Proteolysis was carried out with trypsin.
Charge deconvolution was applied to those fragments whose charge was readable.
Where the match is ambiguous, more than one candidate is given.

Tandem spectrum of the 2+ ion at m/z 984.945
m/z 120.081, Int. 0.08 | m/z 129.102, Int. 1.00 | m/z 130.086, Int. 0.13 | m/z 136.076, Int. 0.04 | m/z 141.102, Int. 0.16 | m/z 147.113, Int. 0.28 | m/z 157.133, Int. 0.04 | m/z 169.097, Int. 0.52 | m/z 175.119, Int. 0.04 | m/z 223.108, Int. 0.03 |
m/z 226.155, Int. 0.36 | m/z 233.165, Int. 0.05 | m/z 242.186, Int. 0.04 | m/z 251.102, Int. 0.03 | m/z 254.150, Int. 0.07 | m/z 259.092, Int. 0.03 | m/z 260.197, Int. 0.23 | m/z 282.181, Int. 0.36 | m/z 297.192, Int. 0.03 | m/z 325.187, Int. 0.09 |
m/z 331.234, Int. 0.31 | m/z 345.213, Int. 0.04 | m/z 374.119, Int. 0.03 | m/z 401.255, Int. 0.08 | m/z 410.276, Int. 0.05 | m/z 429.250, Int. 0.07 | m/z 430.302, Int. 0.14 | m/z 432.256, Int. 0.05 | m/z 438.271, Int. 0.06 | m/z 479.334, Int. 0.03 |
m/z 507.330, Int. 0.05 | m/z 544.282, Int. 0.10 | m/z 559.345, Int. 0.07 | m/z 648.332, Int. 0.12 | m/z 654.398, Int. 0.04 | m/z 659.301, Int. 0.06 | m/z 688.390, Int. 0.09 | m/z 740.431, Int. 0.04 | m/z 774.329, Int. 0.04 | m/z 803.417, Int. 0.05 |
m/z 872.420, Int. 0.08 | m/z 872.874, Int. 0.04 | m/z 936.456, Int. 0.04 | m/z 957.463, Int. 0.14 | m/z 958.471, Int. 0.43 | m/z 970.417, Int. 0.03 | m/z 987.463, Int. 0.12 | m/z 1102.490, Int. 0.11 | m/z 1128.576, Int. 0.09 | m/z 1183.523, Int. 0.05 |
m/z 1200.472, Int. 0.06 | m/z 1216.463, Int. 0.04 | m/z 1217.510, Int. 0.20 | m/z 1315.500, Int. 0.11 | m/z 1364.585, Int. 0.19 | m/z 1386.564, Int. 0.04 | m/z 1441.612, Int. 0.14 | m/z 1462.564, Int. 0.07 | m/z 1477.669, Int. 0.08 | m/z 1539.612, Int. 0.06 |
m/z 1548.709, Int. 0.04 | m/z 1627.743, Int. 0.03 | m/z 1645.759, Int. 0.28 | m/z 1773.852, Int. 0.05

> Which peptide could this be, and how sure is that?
{"PKPALFDDDS[+79.9663]DEEVALK": "confident"}

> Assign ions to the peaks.
129.102 [y1-H2O], 169.097 [internal-PA], 282.181 [internal-PAL], 226.155 [b2], 331.234 [y3], 147.113 [y1], 1645.759 [y15-H3PO4], 260.197 [y2], 1217.510 [y11-H3PO4], 1364.585 [y12-H3PO4], 141.102 [internal-PA-CO], 430.302 [y4], 1441.612 [b13-H3PO4], 130.086 [y1-NH3], 987.463 [y9-H3PO4], 1102.490 [y10-H3PO4], 1315.500 [y11], 688.390 [y6], 120.081 [immonium F], 1477.669 [y13-H3PO4], 429.250 [internal-PALF], 1462.564 [y12], 559.345 [y5], 1200.472 [y10], 659.301 [internal-PALFDD], 1773.852 [y16-H3PO4], 410.276 [internal-KPAL], 1183.523 [b11-H3PO4], 507.330 [b5], 803.417 [y7], 654.398 [b6], 242.186 [y2-H2O], 1548.709 [y14-H3PO4], 259.092 [internal-EE], 479.334 [a5], 970.417 [y8], 374.119 [internal-DEE], 297.192 [internal-KPA]

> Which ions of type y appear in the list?
y1, y2, y3, y4, y5, y6, y7, y8, y10, y11 and y12.

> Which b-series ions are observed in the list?
b2, b5 and b6.